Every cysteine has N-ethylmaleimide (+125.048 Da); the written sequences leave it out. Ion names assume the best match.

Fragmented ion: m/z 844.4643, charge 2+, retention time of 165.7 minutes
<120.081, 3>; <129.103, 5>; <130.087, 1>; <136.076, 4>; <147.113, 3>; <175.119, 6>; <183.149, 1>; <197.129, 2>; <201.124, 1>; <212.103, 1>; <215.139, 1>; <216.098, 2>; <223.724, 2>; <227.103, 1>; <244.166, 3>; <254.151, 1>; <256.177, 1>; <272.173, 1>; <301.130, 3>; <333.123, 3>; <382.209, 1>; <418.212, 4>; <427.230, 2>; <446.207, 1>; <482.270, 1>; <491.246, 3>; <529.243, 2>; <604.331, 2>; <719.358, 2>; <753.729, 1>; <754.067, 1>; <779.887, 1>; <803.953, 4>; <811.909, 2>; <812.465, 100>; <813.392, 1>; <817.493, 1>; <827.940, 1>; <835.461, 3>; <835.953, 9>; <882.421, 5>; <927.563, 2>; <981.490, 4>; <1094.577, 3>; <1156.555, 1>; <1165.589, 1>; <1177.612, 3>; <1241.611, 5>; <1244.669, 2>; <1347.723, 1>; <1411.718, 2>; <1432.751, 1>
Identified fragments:
* 812.465 = parent-CH4SO++
* 835.953 = parent-NH3++
* 175.119 = y_1
* 120.081 = imm F
* 835.461 = parent-H2O++
* 427.230 = y_4-NH3
* 1244.669 = b_10
* 817.493 = y_7
* 1432.751 = y_12
* 482.270 = b_4
* 256.177 = b_2
Top candidate: RVPELM[Oxidation]EIFLPATR (0.90)
Modifications: oxidation on M6
Share of listed intensity explained: 59%
Bond coverage: 5 of 13
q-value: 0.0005
Protein match: AP-1 complex subunit gamma (AP-1gamma, Q7KVR8)
Protein positions: 208-221
Organism: Drosophila melanogaster
Neutral mass: 1686.914 Da

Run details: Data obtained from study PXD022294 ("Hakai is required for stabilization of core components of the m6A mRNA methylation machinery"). The biological material was derived from Drosophila melanogaster. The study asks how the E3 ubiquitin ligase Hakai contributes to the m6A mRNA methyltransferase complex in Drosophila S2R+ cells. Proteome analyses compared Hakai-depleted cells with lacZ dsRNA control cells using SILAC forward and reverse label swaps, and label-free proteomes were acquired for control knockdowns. Proteins were subjected to digestion with trypsin. MS instrument: Q Exactive Plus | fragmentation: HCD.